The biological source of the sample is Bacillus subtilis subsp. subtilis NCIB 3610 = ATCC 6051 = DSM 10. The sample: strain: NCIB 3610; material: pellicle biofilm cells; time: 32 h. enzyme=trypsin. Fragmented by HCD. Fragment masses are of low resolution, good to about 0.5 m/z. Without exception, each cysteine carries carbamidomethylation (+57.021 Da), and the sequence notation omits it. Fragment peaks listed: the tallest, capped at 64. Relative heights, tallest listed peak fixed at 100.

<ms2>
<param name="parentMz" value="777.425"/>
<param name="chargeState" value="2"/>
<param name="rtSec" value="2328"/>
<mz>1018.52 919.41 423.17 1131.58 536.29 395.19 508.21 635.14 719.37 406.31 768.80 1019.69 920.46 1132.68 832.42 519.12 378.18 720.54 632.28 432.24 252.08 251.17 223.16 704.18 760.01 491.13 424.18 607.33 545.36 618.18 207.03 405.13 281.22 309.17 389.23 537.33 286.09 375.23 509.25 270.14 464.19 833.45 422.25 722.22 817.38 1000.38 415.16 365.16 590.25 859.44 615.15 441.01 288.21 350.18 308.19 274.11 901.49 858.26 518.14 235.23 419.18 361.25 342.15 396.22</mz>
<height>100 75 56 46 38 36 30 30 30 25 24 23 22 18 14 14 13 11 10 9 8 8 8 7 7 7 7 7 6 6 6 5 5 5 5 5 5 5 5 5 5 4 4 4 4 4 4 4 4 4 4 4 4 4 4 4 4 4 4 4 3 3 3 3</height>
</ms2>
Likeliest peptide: NGGGHIVSISSLGSIR
ID confidence: 99%
Modified residues: none
Chemical formula: C65H112N22O22
Explained intensity: 75%
Bonds covered: 11 of 15
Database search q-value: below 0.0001
Protein: Enoyl-[acyl-carrier-protein] reductase [NADPH] FabL (fabL, P71079)
Position in protein: 131-146
Measured neutral mass: 1552.835 Da
Residues the ladder does not order: N1-G4, I15-R16
Peak identities:
| m/z | ion |
|---|---|
| 270.14 | y2-H2O |
| 286.09 | b4 |
| 288.21 | y2 |
| 375.23 | y3 |
| 395.19 | a5 |
| 405.13 | b5-H2O |
| 415.16 | y4-NH3 |
| 423.17 | b5 |
| 424.18 | b5 isotope |
| 432.24 | y4 |
| 508.21 | a6 |
| 518.14 | b6-H2O |
| 519.12 | b6-NH3 |
| 536.29 | b6 |
| 537.33 | b6 isotope |
| 545.36 | y5 |
| 607.33 | a7 |
| 618.18 | b7-NH3 |
| 632.28 | y6 |
| 635.14 | b7 or y12^2+ |
| 719.37 | y7 |
| 722.22 | b8 |
| 817.38 | b9-H2O |
| 832.42 | y8 |
| 833.45 | y8 isotope |
| 901.49 | y9-H2O |
| 919.41 | y9 |
| 920.46 | y9 isotope |
| 1018.52 | y10 |
| 1019.69 | y10 isotope |
| 1131.58 | y11 |
| 1132.68 | y11 isotope |